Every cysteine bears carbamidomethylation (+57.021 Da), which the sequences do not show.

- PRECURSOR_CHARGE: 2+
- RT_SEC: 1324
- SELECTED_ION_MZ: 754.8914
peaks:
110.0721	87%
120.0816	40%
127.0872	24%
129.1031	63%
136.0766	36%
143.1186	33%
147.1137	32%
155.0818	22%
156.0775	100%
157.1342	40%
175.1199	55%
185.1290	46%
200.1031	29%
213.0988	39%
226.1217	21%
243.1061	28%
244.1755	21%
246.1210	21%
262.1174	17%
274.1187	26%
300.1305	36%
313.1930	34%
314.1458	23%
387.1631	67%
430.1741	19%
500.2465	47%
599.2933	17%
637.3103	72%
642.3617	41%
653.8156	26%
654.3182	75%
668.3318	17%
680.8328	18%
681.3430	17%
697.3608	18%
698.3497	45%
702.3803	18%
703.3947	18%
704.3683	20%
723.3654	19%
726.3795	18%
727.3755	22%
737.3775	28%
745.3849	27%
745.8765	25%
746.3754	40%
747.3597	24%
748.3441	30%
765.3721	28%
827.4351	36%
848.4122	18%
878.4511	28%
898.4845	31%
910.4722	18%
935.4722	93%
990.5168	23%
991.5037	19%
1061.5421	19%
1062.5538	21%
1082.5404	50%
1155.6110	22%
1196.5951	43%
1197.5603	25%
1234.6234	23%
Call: IAQNFGLQHLSSGH
ID confidence: 0.99
Other contenders: none found
Elemental formula: C66H101N21O20
Mass error: +10.0 ppm
Share of listed intensity explained: 57%
Bond coverage: 13 of 13
Protein match: Adenylate kinase 4, mitochondrial (AK4, P27144)
Position in protein: 25-38
Species: Homo sapiens
Precursor neutral mass: 1507.768 Da
Peaks accounted for: 156.0775 y1 | 213.0988 y2 | 300.1305 y3 | 387.1631 y4 | 500.2465 y5 | 637.3103 y6 | 765.3721 y7 | 878.4511 y8 | 935.4722 y9 | 1082.5404 y10 | 1196.5951 y11 | 698.3497 y13^2 | 185.1290 b2 | 313.1930 b3 | 747.3597 y7-H2O | 748.3441 y7-NH3 | 653.8156 y12-H2O^2 | 654.3182 y12-NH3^2 | 727.3755 b7-NH3 | 991.5037 b9-H2O | 157.1342 a2 | 745.8765 parent-H2O^2 | 746.3754 parent-NH3^2 | 200.1031 internal AQ | 262.1174 internal NF | 314.1458 internal AQN | 110.0721 H immonium | 120.0816 F immonium

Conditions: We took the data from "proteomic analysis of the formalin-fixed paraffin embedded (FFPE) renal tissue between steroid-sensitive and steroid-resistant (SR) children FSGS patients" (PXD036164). Organism: Homo sapiens. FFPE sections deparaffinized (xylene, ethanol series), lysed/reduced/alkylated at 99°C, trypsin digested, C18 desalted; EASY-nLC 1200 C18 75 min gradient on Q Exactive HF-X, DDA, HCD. Experimental condition: material: kidney biopsy, formalin-fixed paraffin-embedded; clinical group: focal segmental glomerulosclerosis (children). The proteins were cleaved with trypsin. Dissociation method: HCD.